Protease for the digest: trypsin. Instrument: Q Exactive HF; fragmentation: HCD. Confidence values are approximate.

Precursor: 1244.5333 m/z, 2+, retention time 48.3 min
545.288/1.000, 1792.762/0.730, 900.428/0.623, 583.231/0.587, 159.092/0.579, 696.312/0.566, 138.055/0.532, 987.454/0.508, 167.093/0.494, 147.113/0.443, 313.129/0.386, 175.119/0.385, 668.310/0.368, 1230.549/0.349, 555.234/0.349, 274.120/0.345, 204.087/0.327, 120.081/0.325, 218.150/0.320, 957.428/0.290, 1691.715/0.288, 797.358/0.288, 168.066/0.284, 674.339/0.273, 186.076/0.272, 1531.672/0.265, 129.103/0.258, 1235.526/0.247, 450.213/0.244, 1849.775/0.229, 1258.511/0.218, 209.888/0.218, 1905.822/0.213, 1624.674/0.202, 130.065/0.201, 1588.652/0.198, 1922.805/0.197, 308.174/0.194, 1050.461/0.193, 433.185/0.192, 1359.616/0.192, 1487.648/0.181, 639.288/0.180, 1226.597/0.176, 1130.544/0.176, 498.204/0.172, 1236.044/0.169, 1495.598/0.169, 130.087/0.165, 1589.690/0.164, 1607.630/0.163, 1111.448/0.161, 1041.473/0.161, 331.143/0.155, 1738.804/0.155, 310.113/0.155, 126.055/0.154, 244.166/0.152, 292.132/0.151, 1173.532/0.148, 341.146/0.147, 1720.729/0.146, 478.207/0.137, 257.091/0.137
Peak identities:
175.12,y1 +R
545.29,y4 +PC[Carbamidomethyl]L
674.34,y5 +E
900.43,y7 +PE
987.45,y8 +S
1173.53,y9 +W
1230.55,y10 +G
1359.62,y11 +E
1531.67,y13 +TA
1691.72,y14 +C[Carbamidomethyl]
1792.76,y15 +T
1905.82,y16 +L
1050.46,y17^2 +H[Carbamidomethyl]
274.12,b2 +SW
583.23,b4 +DH[Carbamidomethyl]
696.31,b5 +L
797.36,b6 +T
1258.51,b10
1588.65,b13 +GWS
1041.47,y17-H2O^2
1111.45,b9-H2O
555.23,a4
668.31,a5
1235.53,precursor-H2O^2
1236.04,precursor-NH3^2
308.17,int(H[Carbamidomethyl]L)
310.11,int(DH[Carbamidomethyl])
313.13,int(GWS-H2O)
331.14,int(GWS)
159.09,imm. W
Best hit: SWDH[Carbamidomethyl]LTC[Carbamidomethyl]TAEGWSPEEPC[Carbamidomethyl]LR
Certainty: possible, 50%
Alternative assignments: [Carbamidomethyl]-SWDHLTC[Carbamidomethyl]TAEGWSPEEPC[Carbamidomethyl]LR - unlikely, 20%; SWD[Carbamidomethyl]HLTC[Carbamidomethyl]TAEGWSPEEPC[Carbamidomethyl]LR - unlikely, 5%
Localization is not certain.